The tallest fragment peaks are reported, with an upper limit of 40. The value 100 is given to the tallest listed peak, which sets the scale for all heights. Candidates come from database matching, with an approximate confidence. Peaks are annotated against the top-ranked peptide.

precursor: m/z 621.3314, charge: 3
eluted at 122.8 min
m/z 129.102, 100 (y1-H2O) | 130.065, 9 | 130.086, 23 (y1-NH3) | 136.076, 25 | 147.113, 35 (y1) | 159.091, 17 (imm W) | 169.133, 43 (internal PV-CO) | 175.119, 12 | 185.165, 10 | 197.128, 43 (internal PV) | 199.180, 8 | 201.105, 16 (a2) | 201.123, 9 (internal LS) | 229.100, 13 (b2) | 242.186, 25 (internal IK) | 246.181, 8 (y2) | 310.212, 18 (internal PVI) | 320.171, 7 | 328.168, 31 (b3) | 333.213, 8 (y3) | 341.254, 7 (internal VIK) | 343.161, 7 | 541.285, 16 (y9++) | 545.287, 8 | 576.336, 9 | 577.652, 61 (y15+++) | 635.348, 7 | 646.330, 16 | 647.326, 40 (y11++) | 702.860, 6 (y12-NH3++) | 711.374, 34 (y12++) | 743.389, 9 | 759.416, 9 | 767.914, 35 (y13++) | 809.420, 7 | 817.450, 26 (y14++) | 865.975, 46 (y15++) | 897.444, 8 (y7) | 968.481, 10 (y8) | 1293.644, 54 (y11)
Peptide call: MPVIKPDIANWELSVK, carrying a sodium ion in place of a proton (+21.982 Da) at an undetermined site (90%)

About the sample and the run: The study covers Homo sapiens and Mus musculus. Protein cleavage by trypsin. Recorded on Q Exactive.